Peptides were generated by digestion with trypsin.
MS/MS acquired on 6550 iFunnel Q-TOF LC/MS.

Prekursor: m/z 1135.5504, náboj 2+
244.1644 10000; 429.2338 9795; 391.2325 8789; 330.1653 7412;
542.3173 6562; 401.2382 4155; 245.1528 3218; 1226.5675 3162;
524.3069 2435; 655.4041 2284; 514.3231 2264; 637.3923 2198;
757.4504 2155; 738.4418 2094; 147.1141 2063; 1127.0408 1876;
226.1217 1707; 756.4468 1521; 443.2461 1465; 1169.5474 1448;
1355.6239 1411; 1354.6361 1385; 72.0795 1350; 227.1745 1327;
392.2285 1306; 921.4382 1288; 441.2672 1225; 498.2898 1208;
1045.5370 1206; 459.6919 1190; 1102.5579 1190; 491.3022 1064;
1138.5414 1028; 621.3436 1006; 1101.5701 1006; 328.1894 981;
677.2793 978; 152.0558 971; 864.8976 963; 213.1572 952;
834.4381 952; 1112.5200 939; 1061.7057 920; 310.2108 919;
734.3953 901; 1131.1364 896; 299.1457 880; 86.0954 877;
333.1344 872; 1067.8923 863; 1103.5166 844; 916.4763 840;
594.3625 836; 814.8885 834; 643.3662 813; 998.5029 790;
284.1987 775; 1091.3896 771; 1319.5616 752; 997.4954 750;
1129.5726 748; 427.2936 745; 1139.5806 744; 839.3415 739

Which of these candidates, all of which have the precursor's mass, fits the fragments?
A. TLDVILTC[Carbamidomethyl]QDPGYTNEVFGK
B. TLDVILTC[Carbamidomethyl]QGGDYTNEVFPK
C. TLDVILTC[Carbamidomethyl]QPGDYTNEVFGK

B
Ion types: b and y; matched: 11 for A, 18 for B and 11 for C.

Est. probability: 0.99
Fragment matches: 72.0795 immonium V, 86.0954 immonium L/I, 147.1141 y1, 213.1572 int(VI), 227.1745 int(IL), 244.1644 y2, 330.1653 b3, 391.2325 y3, 401.2382 a4, 427.2936 int(VILT), 429.2338 b4, 441.2672 int(LDVI), 514.3231 a5, 524.3069 b5-H2O, 542.3173 b5, 637.3923 b6-H2O, 655.4041 b6, 738.4418 b7-H2O, 756.4468 b7, 834.4381 y7, 864.8976 y15^2, 916.4763 b8, 921.4382 y16^2, 997.4954 y8, 998.5029 y8+i, 1101.5701 b10, 1112.5200 y9, 1127.0408 p-NH3^2, 1169.5474 y10, 1226.5675 y11, 1354.6361 y12